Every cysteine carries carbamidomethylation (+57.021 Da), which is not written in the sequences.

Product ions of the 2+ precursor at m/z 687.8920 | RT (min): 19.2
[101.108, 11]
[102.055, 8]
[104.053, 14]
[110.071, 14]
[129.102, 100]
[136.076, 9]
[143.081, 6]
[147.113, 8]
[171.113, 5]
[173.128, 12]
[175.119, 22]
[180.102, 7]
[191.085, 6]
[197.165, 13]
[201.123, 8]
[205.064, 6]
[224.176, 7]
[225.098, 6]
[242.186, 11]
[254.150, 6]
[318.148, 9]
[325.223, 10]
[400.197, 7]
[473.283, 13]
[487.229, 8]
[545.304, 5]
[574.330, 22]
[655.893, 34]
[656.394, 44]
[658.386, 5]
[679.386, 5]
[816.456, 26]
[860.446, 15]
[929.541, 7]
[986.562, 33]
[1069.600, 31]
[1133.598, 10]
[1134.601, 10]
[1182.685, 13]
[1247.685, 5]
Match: KLM[Oxidation]GLEITGGIAR, probability 0.99
Mods: oxidation on M3
Elemental formula: C59H107N17O18S
Theoretical neutral mass: 1373.7701 Da
Matched intensity: 57%
Source protein: Aminomethyltransferase (gcvT, B5Y9D5)
Identified fragments: 656.39 precursor-CH4SO²⁺ M+1, 655.89 precursor-CH4SO²⁺, 986.56 y_10, 1069.60 y_11-CH4SO, 816.46 y_8, 175.12 y_1, 574.33 y_6, 104.05 imm. M, 473.28 y_5, 1182.69 y_12-CH4SO, 101.11 a_1, 242.19 b_2, 325.22 b_3-CH4SO, 1134.60 y_11 M+1, 1133.60 y_11, 318.15 int LM[Oxidation]G, 102.06 imm. E, 929.54 y_9, 224.18 b_2-H2O

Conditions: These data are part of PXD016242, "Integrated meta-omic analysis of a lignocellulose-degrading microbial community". Recorded for this sample: organism: SEM1b microbial consortium (Ruminiclostridium thermocellum, Coprothermobacter proteolyticus, Methanothermobacter thermautotrophicus and others); material: cells from culture; medium: spruce cellulose medium; time: 13 h. Proteins were subjected to digestion with trypsin. Instrument: Q Exactive (fragmentation by HCD).